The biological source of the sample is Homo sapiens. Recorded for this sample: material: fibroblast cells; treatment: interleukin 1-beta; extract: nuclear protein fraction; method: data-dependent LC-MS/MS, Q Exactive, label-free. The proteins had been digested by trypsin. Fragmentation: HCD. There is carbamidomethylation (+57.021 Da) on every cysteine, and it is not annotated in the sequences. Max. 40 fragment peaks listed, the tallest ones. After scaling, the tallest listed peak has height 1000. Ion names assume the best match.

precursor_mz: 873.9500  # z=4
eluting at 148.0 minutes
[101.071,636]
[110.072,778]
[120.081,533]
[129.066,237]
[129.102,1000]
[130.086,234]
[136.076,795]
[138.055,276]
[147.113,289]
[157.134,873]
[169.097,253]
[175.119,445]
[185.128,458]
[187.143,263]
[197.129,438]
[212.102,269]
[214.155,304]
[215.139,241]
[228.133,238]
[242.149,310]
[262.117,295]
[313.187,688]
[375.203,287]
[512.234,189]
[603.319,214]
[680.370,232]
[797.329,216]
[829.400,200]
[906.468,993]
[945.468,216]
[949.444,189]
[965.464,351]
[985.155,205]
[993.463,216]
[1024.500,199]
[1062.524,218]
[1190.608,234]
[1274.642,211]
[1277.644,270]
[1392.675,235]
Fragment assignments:
- y1, 175.119
- y6, 680.370
- y8, 906.468
- y11, 1190.608
- y12, 1277.644
- y13, 1392.675
- b2, 185.128
- b3, 313.187
- y24-H2O 2+, 1274.642
- b10-NH3, 1024.500
- a2, 157.134
- PA internal, 169.097
- NP internal, 212.102
- IQ-CO internal, 214.155
- IN internal, 228.133
- IQ internal, 242.149
- immonium Q, 101.071
- immonium H, 110.072
- immonium F, 120.081
- immonium Y, 136.076
Peptide: AIQINPAFADAHSNLASIHKDSGNIPEAIASYR isolated at M+1 [85%]
Modified residues: none; Share of listed intensity explained: 61%; Backbone bonds with an ion: 8 of 32; Source protein: UDP-N-acetylglucosamine--peptide N-acetylglucosaminyltransferase 110 kDa subunit (OGT, O15294); Location: 421-453; Organism: Homo sapiens; Neutral mass: 3491.771 Da (M+1 peak); Order taken from the database: A1-I2, I4-K20, G23-I25, P26-E27, A28-Y32